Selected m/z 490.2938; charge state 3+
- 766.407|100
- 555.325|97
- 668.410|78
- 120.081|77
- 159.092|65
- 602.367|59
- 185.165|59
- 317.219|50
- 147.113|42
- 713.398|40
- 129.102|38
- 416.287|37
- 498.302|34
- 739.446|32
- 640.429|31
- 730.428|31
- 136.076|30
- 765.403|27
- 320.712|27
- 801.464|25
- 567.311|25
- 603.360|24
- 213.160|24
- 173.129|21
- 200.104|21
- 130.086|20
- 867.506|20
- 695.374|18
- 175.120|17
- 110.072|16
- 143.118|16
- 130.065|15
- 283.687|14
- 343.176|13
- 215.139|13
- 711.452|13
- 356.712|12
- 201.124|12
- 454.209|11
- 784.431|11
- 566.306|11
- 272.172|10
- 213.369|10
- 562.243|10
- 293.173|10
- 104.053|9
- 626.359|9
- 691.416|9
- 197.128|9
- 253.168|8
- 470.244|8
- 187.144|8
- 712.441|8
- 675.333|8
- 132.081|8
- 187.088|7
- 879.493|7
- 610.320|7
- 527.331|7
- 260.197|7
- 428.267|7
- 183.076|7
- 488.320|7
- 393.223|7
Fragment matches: b5 555.33, b6 668.41, W immonium 159.09, y5 602.37, y3 317.22, y1 147.11, y6-17 713.40, y1-18 129.10, y4 416.29, b4 498.30, b7 739.45, y6 730.43, y7 801.46, int(AQ) 200.10, y1-17 130.09, b8 867.51, int(WVG) 343.18, a7 711.45, y7-17 784.43, y5-17^2+ 293.17, b2-17 253.17, a5 527.33, y2 260.20
Peptide: IRLN(deam)GLAQWVGIK [strong, 95%]
Modified residues: deamidation on N4
Molecular formula: C68H113N19O17
Share of listed intensity explained: 50%
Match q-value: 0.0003
Precursor neutral mass: 1467.860 Da
Order taken from the database: I1-N4

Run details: Derived from Maribacter sp. MAR_2009_72. The sample: strain: MAR_2009_72 (DSM 29384); material: cells; medium: HaHa_100V with 0.3 g/L casamino acids; treatment: galactose; dose: 2 g/L; time: harvest at OD600 0.25. The proteins had been digested by trypsin. The peptide ions were fragmented by HCD; the mass spectrometer was Q Exactive HF.